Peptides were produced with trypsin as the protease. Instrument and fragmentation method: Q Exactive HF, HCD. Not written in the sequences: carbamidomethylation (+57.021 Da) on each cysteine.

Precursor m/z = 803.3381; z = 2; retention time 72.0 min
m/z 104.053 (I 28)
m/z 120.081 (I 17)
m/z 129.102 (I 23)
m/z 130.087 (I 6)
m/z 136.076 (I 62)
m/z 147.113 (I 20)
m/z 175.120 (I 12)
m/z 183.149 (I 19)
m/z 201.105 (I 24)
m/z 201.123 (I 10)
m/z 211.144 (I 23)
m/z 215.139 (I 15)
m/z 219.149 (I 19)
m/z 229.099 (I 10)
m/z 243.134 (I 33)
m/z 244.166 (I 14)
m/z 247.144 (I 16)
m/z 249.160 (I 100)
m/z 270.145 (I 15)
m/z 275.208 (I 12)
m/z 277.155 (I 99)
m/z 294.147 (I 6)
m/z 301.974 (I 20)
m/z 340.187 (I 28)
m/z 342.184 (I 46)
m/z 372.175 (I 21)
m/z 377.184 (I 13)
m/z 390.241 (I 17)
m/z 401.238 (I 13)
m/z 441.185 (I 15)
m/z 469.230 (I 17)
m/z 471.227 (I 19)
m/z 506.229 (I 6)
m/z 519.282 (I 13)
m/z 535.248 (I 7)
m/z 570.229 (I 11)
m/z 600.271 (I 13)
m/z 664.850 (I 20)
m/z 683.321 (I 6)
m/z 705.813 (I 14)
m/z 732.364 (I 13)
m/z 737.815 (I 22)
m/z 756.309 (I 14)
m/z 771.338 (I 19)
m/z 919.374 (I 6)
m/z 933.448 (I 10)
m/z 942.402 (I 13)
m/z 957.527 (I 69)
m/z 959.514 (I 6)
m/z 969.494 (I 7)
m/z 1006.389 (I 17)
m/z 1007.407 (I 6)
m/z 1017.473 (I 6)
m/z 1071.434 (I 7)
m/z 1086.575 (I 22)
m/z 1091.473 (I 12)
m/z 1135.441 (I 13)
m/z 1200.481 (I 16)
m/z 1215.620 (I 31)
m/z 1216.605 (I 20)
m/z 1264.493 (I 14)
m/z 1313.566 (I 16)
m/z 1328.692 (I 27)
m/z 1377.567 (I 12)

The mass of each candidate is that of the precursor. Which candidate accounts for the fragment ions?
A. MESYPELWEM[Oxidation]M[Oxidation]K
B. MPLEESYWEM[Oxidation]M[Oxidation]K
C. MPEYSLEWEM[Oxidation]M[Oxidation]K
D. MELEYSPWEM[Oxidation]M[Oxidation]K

Answer: B
How many b and y ions match? 6 for A, 15 for B, 8 for C and 6 for D.

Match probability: 0.99
What each peak is:
147.113  y1+
294.147  y2+
441.185  y3+
570.229  y4+
756.309  y5+
919.374  y6+
1006.389  y7+
1135.441  y8+
1264.493  y9+
1377.567  y10+
737.815  y11++
229.099  b2+
342.184  b3+
471.227  b4+
600.271  b5+
129.102  y1-H2O+
130.087  y1-NH3+
377.184  y3-CH4SO+
506.229  y4-CH4SO+
942.402  y7-CH4SO+
1200.481  y9-CH4SO+
1313.566  y10-CH4SO+
705.813  y11-CH4SO++
201.105  a2+
771.338  parent-CH4SO++
340.187  internal PLE
372.175  internal LEE
469.230  internal PLEE
104.053  Imm-M
136.076  Imm-Y